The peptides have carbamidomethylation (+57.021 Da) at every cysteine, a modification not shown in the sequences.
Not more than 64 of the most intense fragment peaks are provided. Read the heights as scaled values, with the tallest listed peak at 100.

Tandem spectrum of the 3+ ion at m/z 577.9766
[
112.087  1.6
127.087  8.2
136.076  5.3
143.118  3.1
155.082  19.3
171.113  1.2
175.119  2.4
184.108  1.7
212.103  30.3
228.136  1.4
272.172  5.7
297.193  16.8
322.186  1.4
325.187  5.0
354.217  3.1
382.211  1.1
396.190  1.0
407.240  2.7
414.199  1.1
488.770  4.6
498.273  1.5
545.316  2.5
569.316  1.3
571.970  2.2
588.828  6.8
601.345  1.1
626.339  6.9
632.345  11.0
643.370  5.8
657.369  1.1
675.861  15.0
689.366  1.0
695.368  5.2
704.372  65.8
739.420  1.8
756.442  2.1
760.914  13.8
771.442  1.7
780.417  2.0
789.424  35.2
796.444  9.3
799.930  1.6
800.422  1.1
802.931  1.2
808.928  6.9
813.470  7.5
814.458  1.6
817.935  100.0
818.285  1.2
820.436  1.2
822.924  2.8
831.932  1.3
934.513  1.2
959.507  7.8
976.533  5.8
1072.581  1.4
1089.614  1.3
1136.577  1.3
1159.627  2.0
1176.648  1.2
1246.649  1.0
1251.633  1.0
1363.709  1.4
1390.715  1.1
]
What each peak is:
175.119,y1
272.172,y2
643.370,y6
322.186,y6²⁺
756.442,y7
813.470,y8
407.240,y8²⁺
976.533,y9
488.770,y9²⁺
1089.614,y10
545.316,y10²⁺
1176.648,y11
588.828,y11²⁺
632.345,y12²⁺
675.861,y13²⁺
704.372,y14²⁺
760.914,y15²⁺
789.424,y16²⁺
817.935,y17²⁺
155.082,b2
212.103,b3
325.187,b4
382.211,b5
569.316,y5-NH3
626.339,y6-NH3
739.420,y7-NH3
796.444,y8-NH3
959.507,y9-NH3
1159.627,y11-NH3
1246.649,y12-NH3
1390.715,y14-NH3
695.368,y14-H2O²⁺
780.417,y16-H2O²⁺
808.928,y17-H2O²⁺
127.087,a2
184.108,a3
297.193,a4
354.217,a5
571.970,precursor-H2O³⁺
143.118,internal GL-CO
171.113,internal GL
228.136,internal GGL
112.087,imm. R-NH3
136.076,imm. Y
Proposed sequence: PGGLGSSSLYGLGASRPR (very strong)
Mods: none
Monoisotopic mass: 1730.9064 Da
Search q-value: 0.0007
Protein: Keratin, type II cytoskeletal 7 (KRT7, P08729)
Residues: 31-48
Observed mass: 1730.908 Da

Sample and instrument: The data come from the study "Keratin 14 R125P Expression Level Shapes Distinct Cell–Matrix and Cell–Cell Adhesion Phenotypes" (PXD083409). organism=Homo sapiens. The protein sample was treated with trypsin for digestion. The instrument in this experiment was Q Exactive HF.